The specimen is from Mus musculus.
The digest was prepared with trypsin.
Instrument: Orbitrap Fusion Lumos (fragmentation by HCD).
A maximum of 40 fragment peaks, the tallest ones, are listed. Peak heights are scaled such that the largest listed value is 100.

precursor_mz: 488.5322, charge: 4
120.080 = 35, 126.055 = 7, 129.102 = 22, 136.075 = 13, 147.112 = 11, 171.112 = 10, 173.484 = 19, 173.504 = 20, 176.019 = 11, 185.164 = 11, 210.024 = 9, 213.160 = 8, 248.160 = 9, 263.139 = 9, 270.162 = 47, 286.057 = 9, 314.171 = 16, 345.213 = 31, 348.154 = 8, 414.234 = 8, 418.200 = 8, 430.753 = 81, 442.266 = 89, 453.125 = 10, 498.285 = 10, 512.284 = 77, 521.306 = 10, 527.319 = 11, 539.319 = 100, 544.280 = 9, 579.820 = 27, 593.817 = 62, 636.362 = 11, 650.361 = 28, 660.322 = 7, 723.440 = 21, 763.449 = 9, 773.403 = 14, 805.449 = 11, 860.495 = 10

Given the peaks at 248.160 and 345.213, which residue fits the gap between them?
The step is 97.053; proline (P) has residue mass 97.053 and matches it.

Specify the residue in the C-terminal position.
Residue: lysine (K).

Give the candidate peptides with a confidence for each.
KADVIPVHYYLIPPPTK
Probability correct: 99%

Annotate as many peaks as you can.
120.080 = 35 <unknown>, 126.055 = 7 <unknown>, 129.102 = 22 <y1-H2O>, 136.075 = 13 <immonium Y>, 147.112 = 11 <y1>, 171.112 = 10 <unknown>, 173.484 = 19 <unknown>, 173.504 = 20 <unknown>, 176.019 = 11 <unknown>, 185.164 = 11 <internal VI-CO>, 210.024 = 9 <unknown>, 213.160 = 8 <internal VI>, 248.160 = 9 <y2>, 263.139 = 9 <unknown>, 270.162 = 47 <y5²⁺>, 286.057 = 9 <unknown>, 314.171 = 16 <unknown>, 345.213 = 31 <y3>, 348.154 = 8 <unknown>, 414.234 = 8 <b4>, 418.200 = 8 <unknown>, 430.753 = 81 <b8²⁺>, 442.266 = 89 <y4>, 453.125 = 10 <unknown>, 498.285 = 10 <unknown>, 512.284 = 77 <b9²⁺>, 521.306 = 10 <y5-H2O>, 527.319 = 11 <b5>, 539.319 = 100 <y5>, 544.280 = 9 <unknown>, 579.820 = 27 <unknown>, 593.817 = 62 <b10²⁺>, 636.362 = 11 <unknown>, 650.361 = 28 <b11²⁺>, 660.322 = 7 <unknown>, 723.440 = 21 <b7>, 763.449 = 9 <unknown>, 773.403 = 14 <internal PVHYYL>, 805.449 = 11 <unknown>, 860.495 = 10 <b8>

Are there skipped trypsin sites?
Count: 1. Location: after K1.

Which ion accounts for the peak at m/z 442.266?
Ion y4 is the peak at m/z 442.266: the last 4 residues (PPTK), charge 1+.

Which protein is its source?
Isoform Short of Tripeptidyl-peptidase 2 (Tpp2, Q64514-2), residues 983 to 999; number of other genes with the same peptide: 3.

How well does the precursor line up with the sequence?
Error +0.9 ppm vs. calculated m/z 488.5317.